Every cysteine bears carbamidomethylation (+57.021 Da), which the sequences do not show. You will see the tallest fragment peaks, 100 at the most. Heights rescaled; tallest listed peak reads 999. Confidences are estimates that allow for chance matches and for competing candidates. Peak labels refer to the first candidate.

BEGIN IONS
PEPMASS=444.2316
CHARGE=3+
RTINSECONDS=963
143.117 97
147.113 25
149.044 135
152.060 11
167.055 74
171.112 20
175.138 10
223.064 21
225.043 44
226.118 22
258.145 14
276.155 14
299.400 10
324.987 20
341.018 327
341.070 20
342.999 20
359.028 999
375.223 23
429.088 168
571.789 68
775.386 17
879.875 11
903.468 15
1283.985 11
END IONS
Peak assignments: 147.11: y1 | 276.16: y2 | 375.22: y3 | 775.39: y7 | 171.11: b2 | 258.15: y2-H2O | 571.79: y10-H2O 2+ | 143.12: a2
First choice: AVEQKDDAVVEK 90%
Mods: none
Elemental formula: C56H95N15O22
Monoisotopic mass: 1329.6776 Da
Mass error: -3.5 ppm
Matched intensity: 13%
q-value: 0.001

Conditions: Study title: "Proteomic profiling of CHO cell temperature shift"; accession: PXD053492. Taxon: Cricetulus griseus. Sample details: strain: CHO-K1 (monoclonal antibody producing); material: cells; medium: SFM-II; treatment: 37 °C (no shift). Proteins were digested with trypsin. Instrument used: Orbitrap Eclipse. Fragmentation used: HCD.